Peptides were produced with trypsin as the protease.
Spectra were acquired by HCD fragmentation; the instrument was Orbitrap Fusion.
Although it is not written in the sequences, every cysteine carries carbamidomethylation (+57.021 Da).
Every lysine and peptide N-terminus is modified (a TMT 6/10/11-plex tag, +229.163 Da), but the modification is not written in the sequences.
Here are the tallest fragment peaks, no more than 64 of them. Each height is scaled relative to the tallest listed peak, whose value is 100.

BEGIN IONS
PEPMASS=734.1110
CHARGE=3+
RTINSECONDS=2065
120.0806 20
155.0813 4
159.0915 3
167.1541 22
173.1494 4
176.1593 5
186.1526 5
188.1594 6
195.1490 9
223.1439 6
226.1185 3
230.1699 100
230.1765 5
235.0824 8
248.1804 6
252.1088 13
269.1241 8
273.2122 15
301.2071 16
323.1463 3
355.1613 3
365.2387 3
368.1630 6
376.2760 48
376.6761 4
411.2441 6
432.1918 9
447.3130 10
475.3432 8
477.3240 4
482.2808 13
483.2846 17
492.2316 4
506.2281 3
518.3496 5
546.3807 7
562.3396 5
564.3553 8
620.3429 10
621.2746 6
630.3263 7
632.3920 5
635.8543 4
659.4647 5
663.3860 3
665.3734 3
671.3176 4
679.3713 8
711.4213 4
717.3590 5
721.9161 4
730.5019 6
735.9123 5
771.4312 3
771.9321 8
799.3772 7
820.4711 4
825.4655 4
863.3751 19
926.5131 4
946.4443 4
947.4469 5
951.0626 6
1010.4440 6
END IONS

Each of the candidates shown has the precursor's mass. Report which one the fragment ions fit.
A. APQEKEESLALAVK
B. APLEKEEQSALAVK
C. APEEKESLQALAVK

Chosen: A (APQEKEESLALAVK). Looking at matched b and y ions, we get 10 for A, 8 for B and 8 for C.

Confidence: 0.99
Ion assignments: 376.2760 is y1, 475.3432 is y2, 546.3807 is y3, 659.4647 is y4, 730.5019 is y5, 301.2071 is b1, 635.8543 is b7++, 679.3713 is b8++, 735.9123 is b9++, 771.4312 is b10++, 273.2122 is a1, 355.1613 is int(PQE), 230.1699 is cleaved tag